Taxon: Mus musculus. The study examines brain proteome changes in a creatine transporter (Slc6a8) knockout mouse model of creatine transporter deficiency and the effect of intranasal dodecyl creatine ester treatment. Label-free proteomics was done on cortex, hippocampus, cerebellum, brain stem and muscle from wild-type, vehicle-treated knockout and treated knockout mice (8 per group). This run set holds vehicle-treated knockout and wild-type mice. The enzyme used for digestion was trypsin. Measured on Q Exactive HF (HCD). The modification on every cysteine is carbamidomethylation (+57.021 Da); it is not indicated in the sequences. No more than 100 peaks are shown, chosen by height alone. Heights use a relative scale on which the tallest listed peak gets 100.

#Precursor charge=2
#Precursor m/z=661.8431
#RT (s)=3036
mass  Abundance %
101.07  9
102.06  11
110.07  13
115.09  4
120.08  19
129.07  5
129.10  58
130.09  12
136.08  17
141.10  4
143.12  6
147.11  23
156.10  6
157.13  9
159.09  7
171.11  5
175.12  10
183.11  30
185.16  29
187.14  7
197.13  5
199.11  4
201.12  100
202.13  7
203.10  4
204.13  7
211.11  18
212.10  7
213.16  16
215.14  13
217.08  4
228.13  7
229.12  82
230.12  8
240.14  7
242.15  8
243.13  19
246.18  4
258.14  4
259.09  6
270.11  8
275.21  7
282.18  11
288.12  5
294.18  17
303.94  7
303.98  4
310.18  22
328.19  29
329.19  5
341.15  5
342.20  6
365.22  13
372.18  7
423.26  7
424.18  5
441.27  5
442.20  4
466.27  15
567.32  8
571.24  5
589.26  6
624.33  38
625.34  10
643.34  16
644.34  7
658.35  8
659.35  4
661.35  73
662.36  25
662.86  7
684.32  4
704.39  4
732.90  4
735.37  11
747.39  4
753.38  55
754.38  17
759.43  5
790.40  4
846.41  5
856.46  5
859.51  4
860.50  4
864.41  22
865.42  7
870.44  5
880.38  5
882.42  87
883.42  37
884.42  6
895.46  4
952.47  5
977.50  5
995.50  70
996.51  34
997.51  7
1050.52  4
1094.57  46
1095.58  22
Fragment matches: 147.11 = y(1) | 294.18 = y(2) | 365.22 = y(3) | 466.27 = y(4) | 567.32 = y(5) | 624.33 = y(6) | 753.38 = y(7) | 882.42 = y(8) | 995.50 = y(9) | 1094.57 = y(10) | 229.12 = b(2) | 328.19 = b(3) | 441.27 = b(4) | 129.10 = y(1)-H2O | 130.09 = y(1)-NH3 | 735.37 = y(7)-H2O | 864.41 = y(8)-H2O | 977.50 = y(9)-H2O | 211.11 = b(2)-H2O | 310.18 = b(3)-H2O | 423.26 = b(4)-H2O | 102.06 = a(1) | 201.12 = a(2) | 185.16 = VL-CO internal | 203.10 = TT internal | 213.16 = VL internal | 215.14 = LE-CO internal | 243.13 = LE internal | 259.09 = EE internal | 270.11 = EGT-H2O internal | 288.12 = EGT internal | 342.20 = VLE internal | 372.18 = LEE internal | 120.08 = Imm-F | 202.13 = a(2) M+1 | 329.19 = b(3) M+1 | 625.34 = y(6) M+1 | 754.38 = y(7) M+1 | 865.42 = y(8)-H2O M+1 | 883.42 = y(8) M+1 | 884.42 = y(8) M+2 | 996.51 = y(9) M+1 | 997.51 = y(9) M+2 | 1095.58 = y(10) M+1
Likeliest peptide: EVVLEEGTTAFK
Match confidence: 0.99
PTMs: none | Formula: C59H95N13O21 | Precursor error: -3.7 ppm | Bonds covered: 10 of 11 | Protein's organism: Mus musculus | Observed mass: 1321.672 Da | Residues the ladder does not order: E1-V2